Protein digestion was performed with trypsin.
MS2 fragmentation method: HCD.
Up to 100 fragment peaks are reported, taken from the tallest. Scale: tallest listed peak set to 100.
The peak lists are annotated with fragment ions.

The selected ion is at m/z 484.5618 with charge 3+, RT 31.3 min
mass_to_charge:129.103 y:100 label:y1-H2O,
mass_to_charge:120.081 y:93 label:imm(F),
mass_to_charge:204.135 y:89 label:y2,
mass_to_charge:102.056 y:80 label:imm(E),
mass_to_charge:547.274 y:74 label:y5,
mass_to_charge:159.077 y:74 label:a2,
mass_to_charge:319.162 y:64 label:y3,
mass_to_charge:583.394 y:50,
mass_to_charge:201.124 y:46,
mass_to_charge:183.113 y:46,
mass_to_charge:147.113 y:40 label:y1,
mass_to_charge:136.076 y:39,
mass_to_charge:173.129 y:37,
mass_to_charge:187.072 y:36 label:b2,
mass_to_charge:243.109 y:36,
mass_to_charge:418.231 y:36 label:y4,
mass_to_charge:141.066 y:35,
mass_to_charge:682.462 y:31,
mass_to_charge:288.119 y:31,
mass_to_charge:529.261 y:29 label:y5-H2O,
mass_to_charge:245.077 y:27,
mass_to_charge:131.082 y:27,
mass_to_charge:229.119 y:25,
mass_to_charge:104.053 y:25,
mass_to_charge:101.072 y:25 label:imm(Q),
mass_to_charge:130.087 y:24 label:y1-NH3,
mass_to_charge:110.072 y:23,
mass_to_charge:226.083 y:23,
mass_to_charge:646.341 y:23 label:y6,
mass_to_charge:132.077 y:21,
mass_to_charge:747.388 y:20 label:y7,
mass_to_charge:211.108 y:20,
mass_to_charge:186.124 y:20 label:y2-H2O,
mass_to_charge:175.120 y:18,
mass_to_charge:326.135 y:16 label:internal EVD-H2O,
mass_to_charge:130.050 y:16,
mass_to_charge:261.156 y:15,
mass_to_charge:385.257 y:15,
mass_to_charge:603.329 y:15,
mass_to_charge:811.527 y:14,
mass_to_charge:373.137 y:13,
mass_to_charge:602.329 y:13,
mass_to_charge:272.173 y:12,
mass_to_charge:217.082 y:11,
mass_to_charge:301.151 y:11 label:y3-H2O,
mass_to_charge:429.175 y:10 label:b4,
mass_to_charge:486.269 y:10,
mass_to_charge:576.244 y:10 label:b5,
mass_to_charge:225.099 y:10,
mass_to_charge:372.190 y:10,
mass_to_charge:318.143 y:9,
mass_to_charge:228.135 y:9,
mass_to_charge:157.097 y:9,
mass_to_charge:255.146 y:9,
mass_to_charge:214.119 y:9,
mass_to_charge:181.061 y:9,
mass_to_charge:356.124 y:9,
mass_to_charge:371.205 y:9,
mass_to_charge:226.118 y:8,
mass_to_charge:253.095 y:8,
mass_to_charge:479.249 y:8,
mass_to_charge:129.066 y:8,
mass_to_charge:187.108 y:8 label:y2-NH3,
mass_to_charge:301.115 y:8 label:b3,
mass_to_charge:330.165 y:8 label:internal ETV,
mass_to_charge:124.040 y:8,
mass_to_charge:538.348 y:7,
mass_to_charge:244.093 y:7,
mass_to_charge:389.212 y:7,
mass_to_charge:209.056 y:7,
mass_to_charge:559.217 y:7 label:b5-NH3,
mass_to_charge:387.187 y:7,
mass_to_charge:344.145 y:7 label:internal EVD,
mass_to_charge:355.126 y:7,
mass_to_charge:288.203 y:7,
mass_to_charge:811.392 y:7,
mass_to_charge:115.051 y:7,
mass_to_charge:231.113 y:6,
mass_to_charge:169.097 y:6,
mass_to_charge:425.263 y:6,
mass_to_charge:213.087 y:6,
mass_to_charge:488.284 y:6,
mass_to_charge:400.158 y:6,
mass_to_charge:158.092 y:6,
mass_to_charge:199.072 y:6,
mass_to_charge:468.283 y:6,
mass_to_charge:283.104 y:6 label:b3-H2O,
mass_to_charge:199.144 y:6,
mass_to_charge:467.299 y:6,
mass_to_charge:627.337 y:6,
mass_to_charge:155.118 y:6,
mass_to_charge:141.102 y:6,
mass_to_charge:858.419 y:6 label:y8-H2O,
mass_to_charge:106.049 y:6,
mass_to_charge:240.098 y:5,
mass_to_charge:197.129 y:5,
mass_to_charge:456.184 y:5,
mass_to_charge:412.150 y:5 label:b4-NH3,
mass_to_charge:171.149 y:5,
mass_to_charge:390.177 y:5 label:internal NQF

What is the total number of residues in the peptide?
It has 13 residues.

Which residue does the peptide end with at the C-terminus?
Lysine, K.

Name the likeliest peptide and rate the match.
{"GENQFETVEVDGK": "99%"}

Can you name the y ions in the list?
y1, y2, y3, y4, y5, y6 and y7.

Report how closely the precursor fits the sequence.
The mass error is +4.1 ppm, as the calculated m/z is 484.5598.

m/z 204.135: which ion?
It is y2 at m/z 204.135: the last 2 residues (GK), charge 1+.

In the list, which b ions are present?
b2, b3, b4 and b5.